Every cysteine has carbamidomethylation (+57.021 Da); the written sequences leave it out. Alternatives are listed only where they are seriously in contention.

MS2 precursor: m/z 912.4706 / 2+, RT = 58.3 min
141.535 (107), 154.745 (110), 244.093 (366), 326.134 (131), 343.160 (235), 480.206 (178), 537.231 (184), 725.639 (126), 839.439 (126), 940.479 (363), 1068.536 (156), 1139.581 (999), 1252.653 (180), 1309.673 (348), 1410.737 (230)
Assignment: QDVATGIAQTFEQFLR (confidence 0.99)
Calculated monoisotopic mass: 1822.9214 Da
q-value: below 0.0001
From protein: Hydrolase (RAM_38310, A0A9R0P4M9)
Order not fixed by the main ion series: Q1-D2, F11-R16
Labelled peaks: [(1139.581, "y9"), (244.093, "b2"), (940.479, "y7"), (1309.673, "y11"), (343.160, "b3"), (1410.737, "y12"), (1252.653, "y10"), (1068.536, "y8"), (326.134, "b3-NH3"), (839.439, "y6")]

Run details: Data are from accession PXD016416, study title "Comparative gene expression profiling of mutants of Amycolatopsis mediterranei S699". The sample was sourced from Amycolatopsis mediterranei S699. Sample details: material: cells. Proteins were proteolysed with trypsin. Instrument for these spectra: Q Exactive.